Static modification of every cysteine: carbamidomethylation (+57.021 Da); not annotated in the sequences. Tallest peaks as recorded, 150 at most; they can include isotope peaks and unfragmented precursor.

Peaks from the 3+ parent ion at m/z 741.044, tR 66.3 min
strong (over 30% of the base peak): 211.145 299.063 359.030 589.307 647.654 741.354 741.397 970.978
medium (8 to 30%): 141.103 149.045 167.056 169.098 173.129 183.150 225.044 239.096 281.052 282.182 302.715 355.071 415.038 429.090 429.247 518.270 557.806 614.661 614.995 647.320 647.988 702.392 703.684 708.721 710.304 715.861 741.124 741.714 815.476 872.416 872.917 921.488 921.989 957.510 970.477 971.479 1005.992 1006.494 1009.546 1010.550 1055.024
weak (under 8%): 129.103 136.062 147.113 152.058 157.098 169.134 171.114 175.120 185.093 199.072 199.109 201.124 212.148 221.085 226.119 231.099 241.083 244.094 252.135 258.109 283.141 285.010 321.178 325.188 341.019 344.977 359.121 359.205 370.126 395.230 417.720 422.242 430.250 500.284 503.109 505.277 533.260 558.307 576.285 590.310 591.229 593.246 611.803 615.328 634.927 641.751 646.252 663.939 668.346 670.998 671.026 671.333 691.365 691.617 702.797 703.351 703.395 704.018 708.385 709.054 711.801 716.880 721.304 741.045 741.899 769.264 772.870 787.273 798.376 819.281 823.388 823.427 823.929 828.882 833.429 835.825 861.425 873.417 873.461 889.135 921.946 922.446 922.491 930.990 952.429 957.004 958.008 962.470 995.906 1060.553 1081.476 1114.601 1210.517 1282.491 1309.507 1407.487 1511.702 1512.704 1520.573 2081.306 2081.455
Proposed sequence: LPAPVAQRPDS[+79.9663]PGGGLQAPGQK
Confidence: high
Mods: phosphorylation on S11 | Chemical formula: C93H154N29O32P | Bond coverage: 10 of 21 | Species: Homo sapiens | Measured neutral mass: 2220.110 Da | Order not shown by the fragments: A6-Q7, R8-S11, P12-Q17, P19-Q21
Matched peaks:
y1-H2O: 129.103
y1: 147.113
a2: 183.150
b2: 211.145
b2 iso1: 212.148
b3: 282.182
y4: 429.247
y4 iso1: 430.250
y5: 500.284
y11(2+): 505.277
b11-H3PO4(2+): 557.806
b11-H3PO4(2+) iso1: 558.307
y19(3+): 647.320
y19(3+) iso1: 647.654
y19(3+) iso2: 647.988
y20(3+): 670.998
y20(3+) iso1: 671.333
y21(3+): 703.351
y21(3+) iso1: 703.684
y21(3+) iso2: 704.018
precursor-H3PO4(3+): 708.385
precursor-H3PO4(3+) iso1: 708.721
precursor-H3PO4(3+) iso2: 709.054
precursor(3+): 741.045
y15(2+): 772.870
y17-H3PO4(2+): 823.427
y17-H3PO4(2+) iso1: 823.929
b17(2+): 861.425
y17(2+): 872.416
y17(2+) iso1: 872.917
y17(2+) iso2: 873.417
y19-H3PO4(2+): 921.488
y18(2+): 921.946
y19-H3PO4(2+) iso1: 921.989
y18(2+) iso1: 922.446
y19-H3PO4(2+) iso2: 922.491
y20-H3PO4(2+): 957.004
y20-H3PO4(2+) iso1: 957.510
y20-H3PO4(2+) iso2: 958.008
y19(2+): 970.477
y19(2+) iso1: 970.978
y19(2+) iso2: 971.479
y20(2+): 1005.992
y11: 1009.546
y11 iso1: 1010.550
b11-H3PO4: 1114.601

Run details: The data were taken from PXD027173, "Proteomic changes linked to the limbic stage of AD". The biological material was derived from Homo sapiens. Postmortem brain regions affected in the limbic stage of Alzheimer's disease (Braak III-IV) were compared with control brains by global proteomics, acetylation stoichiometry and phosphoproteomics. The regions are total hippocampus, CA1, entorhinal cortex and perirhinal cortex. Only 7 runs are deposited here, all from Alzheimer's disease tissue, mostly phosphoproteome runs. Sample conditions: material: brain tissue, perirhinal cortex; clinical group: Alzheimer's disease (Braak stage III-IV); extract: Fe(III)-IMAC phosphopeptide enrichment. The protease used was trypsin. The instrument in this experiment was Q Exactive HF; ions were fragmented by HCD.